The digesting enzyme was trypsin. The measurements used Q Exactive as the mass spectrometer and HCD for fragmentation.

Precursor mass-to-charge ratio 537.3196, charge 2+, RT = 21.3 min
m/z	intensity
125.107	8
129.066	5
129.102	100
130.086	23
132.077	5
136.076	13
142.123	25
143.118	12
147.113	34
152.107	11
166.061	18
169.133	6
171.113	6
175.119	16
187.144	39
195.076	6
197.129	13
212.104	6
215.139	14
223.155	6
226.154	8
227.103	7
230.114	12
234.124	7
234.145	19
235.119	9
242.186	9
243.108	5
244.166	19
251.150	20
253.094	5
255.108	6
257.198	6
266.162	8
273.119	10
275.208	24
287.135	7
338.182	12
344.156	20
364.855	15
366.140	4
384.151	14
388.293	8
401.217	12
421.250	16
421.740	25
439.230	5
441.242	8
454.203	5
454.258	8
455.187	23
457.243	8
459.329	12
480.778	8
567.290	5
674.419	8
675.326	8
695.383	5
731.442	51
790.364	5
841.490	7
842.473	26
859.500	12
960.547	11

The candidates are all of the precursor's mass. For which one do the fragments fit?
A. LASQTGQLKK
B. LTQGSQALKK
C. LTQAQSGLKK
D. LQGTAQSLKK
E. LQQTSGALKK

The answer is B.

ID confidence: 0.99
Matched peaks:
y1-H2O: 129.102
y7: 731.442
a2: 187.144
y1: 147.113
y8-NH3: 842.473
y8-NH3^2+: 421.740
y2: 275.208
y1-NH3: 130.086
int. GSQA: 344.156
y8-H2O^2+: 421.250
b2: 215.139
b2-H2O: 197.129
y8: 859.500
y4: 459.329
y9: 960.547
int. QGS: 273.119
y3: 388.293
y6: 674.419
y9^2+: 480.778
y8-H2O: 841.490
int. TQG: 287.135
y2-H2O: 257.198
int. QGS-H2O: 255.108